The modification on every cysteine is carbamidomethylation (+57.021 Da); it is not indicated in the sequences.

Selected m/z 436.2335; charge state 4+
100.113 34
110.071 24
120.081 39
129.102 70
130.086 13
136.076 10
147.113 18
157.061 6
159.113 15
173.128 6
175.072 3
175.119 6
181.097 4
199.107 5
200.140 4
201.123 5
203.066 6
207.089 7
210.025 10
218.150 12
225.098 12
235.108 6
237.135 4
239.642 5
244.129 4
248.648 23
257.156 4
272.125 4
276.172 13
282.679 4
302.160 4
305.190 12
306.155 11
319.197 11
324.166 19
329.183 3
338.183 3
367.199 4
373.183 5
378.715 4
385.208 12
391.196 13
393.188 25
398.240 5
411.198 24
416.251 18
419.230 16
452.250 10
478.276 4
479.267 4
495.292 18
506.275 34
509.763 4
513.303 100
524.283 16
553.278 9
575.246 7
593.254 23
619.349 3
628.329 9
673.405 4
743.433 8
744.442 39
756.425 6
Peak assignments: 147.113 [y1] | 218.150 [y2] | 319.197 [y3] | 416.251 [y4] | 513.303 [y5] | 257.156 [y5^2+] | 628.329 [y6] | 756.425 [y7] | 378.715 [y7^2+] | 452.250 [y8^2+] | 509.763 [y9^2+] | 553.278 [y10^2+] | 324.166 [b3] | 411.198 [b4] | 524.283 [b5] | 129.102 [y1-H2O] | 130.086 [y1-NH3] | 200.140 [y2-H2O] | 201.123 [y2-NH3] | 398.240 [y4-H2O] | 495.292 [y5-H2O] | 306.155 [b3-H2O] | 393.188 [b4-H2O] | 506.275 [b5-H2O] | 159.113 [a2] | 175.072 [SD-CO internal] | 181.097 [PT-H2O internal] | 199.107 [PT internal] | 203.066 [SD internal] | 207.089 [HS-H2O internal] | 225.098 [HS internal] | 237.135 [VH internal] | 244.129 [KD internal] | 276.172 [FK internal] | 338.183 [HSL internal] | 367.199 [PPTA internal] | 391.196 [DFK internal] | 110.071 [imm H] | 120.081 [imm F]
Rank 1: SVHSLISDFKDPPTAK
Assignment confidence: 98%
Other candidates: n/a
Theoretical neutral mass: 1740.9046 Da
Precursor error: +0.1 ppm
Explained intensity: 70%
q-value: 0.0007

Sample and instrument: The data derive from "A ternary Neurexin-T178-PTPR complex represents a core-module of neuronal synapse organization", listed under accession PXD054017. The study covers Mus musculus and Rattus norvegicus. Digestion protease: trypsin.